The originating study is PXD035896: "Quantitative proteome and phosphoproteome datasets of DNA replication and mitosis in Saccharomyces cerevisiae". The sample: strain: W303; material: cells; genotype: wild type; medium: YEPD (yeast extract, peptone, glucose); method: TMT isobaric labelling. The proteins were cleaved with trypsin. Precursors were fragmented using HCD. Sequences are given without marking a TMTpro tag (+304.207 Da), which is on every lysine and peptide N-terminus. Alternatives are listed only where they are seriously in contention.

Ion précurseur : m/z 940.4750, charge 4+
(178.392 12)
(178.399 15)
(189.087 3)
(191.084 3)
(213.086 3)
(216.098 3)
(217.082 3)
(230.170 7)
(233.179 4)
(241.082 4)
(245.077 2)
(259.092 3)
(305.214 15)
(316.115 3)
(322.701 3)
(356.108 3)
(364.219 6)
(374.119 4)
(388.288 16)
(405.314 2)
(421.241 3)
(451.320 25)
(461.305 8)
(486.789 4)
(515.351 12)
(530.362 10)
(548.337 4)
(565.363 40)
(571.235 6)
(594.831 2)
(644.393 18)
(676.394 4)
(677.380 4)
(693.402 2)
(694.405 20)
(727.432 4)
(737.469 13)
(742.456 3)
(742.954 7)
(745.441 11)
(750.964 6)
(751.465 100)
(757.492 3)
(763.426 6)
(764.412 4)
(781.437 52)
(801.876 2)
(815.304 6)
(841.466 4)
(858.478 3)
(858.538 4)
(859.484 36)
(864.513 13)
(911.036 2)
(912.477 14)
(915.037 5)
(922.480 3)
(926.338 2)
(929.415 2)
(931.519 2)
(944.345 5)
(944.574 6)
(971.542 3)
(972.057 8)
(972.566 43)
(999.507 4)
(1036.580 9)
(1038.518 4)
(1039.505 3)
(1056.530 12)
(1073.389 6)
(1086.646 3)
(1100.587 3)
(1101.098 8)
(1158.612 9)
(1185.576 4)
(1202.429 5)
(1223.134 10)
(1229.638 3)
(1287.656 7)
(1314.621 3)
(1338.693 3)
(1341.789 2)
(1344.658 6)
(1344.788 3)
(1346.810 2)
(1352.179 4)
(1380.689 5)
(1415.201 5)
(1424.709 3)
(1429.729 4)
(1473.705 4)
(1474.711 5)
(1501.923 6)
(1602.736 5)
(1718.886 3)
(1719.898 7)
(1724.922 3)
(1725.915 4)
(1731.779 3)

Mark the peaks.
451.320 → y1
565.363 → y2
694.405 → y3
781.437 → y4
912.477 → y5
999.507 → y6
1056.530 → y7
1185.576 → y8
1314.621 → y9
515.351 → b2
644.393 → b3
745.441 → b4
859.484 → b5
972.566 → b6
1501.923 → b8
751.465 → b8²⁺
864.513 → b10²⁺
915.037 → b11²⁺
972.057 → b12²⁺
1036.580 → b13²⁺
1101.098 → b14²⁺
1158.612 → b15²⁺
1223.134 → b16²⁺
1287.656 → b17²⁺
1352.179 → b18²⁺
1380.689 → b19²⁺
548.337 → y2-NH3
676.394 → y3-H2O
677.380 → y3-NH3
763.426 → y4-H2O
764.412 → y4-NH3
1038.518 → y7-H2O
1039.505 → y7-NH3
727.432 → b4-H2O
841.466 → b5-H2O
742.456 → b8-H2O²⁺
742.954 → b8-NH3²⁺
1415.201 → b20-H2O²⁺
944.574 → a6
189.087 → int(SE-CO)
216.098 → int(TN)
217.082 → int(SE)
241.082 → int(EE-H2O)
245.077 → int(ED)
259.092 → int(EE)
316.115 → int(EEG)
356.108 → int(EED-H2O)
374.119 → int(EED)
530.362 → int(PK)
571.235 → int(PETNE)
757.492 → int(NLPK)
971.542 → int(PKPETN)
305.214 → intact tag

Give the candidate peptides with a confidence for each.
1. PLETNLPKPETNEEDEEEGSMSENK | firm

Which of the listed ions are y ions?
y1, y2, y3, y4, y5, y6, y7, y8 and y9.

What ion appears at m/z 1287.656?
Ion b17²⁺ is the peak at m/z 1287.656: the first 17 residues (PLETNLPKPETNEEDEE), charge 2+.

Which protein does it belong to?
tRNA(Thr) (cytosine(32)-N(3))-methyltransferase (ABP140, Q08641), residues 74 to 98.